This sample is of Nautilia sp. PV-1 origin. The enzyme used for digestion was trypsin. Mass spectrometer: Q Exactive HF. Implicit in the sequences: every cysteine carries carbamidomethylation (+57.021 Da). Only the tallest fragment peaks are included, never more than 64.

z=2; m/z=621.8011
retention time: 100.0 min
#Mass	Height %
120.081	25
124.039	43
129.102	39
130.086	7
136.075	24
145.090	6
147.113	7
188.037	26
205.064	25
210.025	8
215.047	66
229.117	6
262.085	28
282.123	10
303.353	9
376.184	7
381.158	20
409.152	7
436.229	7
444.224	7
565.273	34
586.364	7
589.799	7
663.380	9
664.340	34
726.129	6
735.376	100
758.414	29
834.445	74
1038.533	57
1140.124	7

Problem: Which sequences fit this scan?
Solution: GM(ox)GFVAVENFR (secure)

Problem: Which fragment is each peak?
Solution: y3 436.229, y4 565.273, y5 664.340, y6 735.376, y7 834.445, y9 1038.533, b2 205.064, b3 262.085, b4 409.152, b5-CH4SO 444.224, a4 381.158, p-CH4SO²⁺ 589.799, int(VE) 229.117, imm F 120.081

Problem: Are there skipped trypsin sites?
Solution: No.